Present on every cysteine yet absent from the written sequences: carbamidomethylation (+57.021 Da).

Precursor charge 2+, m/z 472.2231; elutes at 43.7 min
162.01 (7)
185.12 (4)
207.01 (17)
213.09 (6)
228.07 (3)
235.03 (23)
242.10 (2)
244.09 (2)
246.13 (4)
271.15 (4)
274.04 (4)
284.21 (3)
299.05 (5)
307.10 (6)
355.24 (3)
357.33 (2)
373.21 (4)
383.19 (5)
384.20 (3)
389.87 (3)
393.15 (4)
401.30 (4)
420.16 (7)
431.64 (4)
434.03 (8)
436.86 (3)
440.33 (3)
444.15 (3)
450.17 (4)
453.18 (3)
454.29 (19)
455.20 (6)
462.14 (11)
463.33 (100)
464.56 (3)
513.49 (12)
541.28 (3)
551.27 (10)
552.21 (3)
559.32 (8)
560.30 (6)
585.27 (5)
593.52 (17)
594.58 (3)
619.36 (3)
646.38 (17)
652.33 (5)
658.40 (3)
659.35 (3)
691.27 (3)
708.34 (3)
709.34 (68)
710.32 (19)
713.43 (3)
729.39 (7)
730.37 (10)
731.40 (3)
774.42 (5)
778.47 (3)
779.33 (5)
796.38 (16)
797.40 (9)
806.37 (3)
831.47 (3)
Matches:
* FSGTMICK (99%)
Theoretical neutral mass: 942.4303 Da | Error: +1.4 ppm | Backbone bonds with an ion: 6 of 7 | From protein: DUF4097 and DUF4098 domain-containing protein YvlB (HNR31_002546, A0A7W0C0K5) | Protein positions: 259-266 | Taxon: Thermaerobacillus caldiproteolyticus | Measured neutral mass: 942.432 Da | Termini: one end was not made by the enzyme
Ion assignments:
m/z 307.10: y2
m/z 420.16: y3
m/z 551.27: y4
m/z 652.33: y5
m/z 709.34: y6
m/z 796.38: y7
m/z 235.03: b2
m/z 393.15: b4
m/z 274.04: b3-H2O
m/z 619.36: b6-H2O
m/z 207.01: a2
m/z 463.33: precursor-H2O++
m/z 552.21: y4 isotope
m/z 710.32: y6 isotope

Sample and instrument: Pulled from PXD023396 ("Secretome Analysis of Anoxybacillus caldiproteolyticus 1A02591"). The analysed material came from Thermaerobacillus caldiproteolyticus. Culture supernatant after 12 h at 55°C in casein medium; proteins precipitated with TCA/acetone, denatured in guanidine-HCl, reduced, alkylated, trypsin digested, ZipTip C18 desalted; LC-MS/MS on LTQ Orbitrap Elite. Enzyme used for proteolysis: trypsin. Fragmentation by CID; spectra measured on LTQ Orbitrap Elite. The fragment scans are low resolution (about ±0.5 m/z).